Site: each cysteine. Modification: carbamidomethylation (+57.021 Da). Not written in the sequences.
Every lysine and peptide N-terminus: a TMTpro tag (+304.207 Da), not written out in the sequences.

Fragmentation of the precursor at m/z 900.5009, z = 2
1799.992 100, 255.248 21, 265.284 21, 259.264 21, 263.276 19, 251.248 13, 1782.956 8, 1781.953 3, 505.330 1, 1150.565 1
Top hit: SLQNCQNLSK
Confidence: 0.60
Could also be: none
Measured neutral mass: 1798.987 Da
Annotated peaks:
1799.992 100 = prec, 255.248 21 = ?, 265.284 21 = ?, 259.264 21 = ?, 263.276 19 = ?, 251.248 13 = ?, 1782.956 8 = ?, 1781.953 3 = ?, 505.330 1 = b2, 1150.565 1 = y7-NH3

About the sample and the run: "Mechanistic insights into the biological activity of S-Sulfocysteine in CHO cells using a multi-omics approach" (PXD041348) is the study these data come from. The biological material was derived from Cricetulus griseus. The sample: run type: fraction series; strain: CHO-K1 GS; material: cells; extract: tryptic peptides, high pH reversed-phase fraction; fraction: fraction 3. enzyme=trypsin. Data were collected on timsTOF Pro.